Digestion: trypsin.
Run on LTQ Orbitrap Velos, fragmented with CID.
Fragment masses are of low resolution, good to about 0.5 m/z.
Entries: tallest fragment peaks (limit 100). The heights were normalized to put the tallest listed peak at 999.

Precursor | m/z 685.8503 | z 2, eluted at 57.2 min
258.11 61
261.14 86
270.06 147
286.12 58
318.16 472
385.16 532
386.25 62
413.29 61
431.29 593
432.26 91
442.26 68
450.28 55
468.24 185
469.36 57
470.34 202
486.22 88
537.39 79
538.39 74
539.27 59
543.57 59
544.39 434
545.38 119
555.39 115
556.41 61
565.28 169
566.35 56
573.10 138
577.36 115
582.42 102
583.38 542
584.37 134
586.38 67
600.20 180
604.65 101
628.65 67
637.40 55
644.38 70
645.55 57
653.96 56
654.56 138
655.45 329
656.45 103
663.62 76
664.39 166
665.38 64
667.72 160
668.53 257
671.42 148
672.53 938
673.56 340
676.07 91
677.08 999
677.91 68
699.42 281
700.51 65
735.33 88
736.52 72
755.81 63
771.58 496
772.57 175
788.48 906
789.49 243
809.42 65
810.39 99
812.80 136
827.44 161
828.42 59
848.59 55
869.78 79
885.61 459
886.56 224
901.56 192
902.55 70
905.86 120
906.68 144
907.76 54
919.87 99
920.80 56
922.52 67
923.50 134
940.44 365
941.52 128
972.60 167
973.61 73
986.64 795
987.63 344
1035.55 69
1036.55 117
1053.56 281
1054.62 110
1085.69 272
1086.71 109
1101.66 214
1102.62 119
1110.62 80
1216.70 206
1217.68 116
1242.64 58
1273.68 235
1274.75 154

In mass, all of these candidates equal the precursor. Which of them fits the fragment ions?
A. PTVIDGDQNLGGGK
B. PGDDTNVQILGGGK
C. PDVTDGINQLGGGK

B, that is, PGDDTNVQILGGGK. Matched ions (b and y): 14 for A, 21 for B and 11 for C.

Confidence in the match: 99%
Peaks accounted for: 677.08 (parent-H2O++); 672.53 (y7); 986.64 (y10); 431.29 (y5); 385.16 (b4); 771.58 (y8); 318.16 (y4); 885.61 (y9); 544.39 (y6); 940.44 (b9); 987.63 (y10 iso1); 673.56 (y7 iso1); 655.45 (y7-NH3); 1053.56 (b10); 699.42 (b7); 1273.68 (y13); 886.56 (y9 iso1); 1101.66 (y11); 1216.70 (y12); 468.24 (b5-H2O); 600.20 (b6); 772.57 (y8 iso1); 827.44 (b8); 1274.75 (y13 iso1); 270.06 (b3); 923.50 (b9-NH3); 941.52 (b9 iso1); 545.38 (y6 iso1); 1102.62 (y11 iso1); 1036.55 (b10-NH3); 1217.68 (y12 iso1); 1054.62 (b10 iso1); 656.45 (y7-NH3 iso1); 810.39 (b8-NH3); 432.26 (y5 iso1); 486.22 (b5); 261.14 (y3); 1110.62 (b11); 1035.55 (b10-H2O); 922.52 (b9-H2O); 809.42 (b8-H2O); 700.51 (b7 iso1); 413.29 (y5-H2O); 828.42 (b8 iso1); 469.36 (b5-H2O iso1); 637.40 (y13++)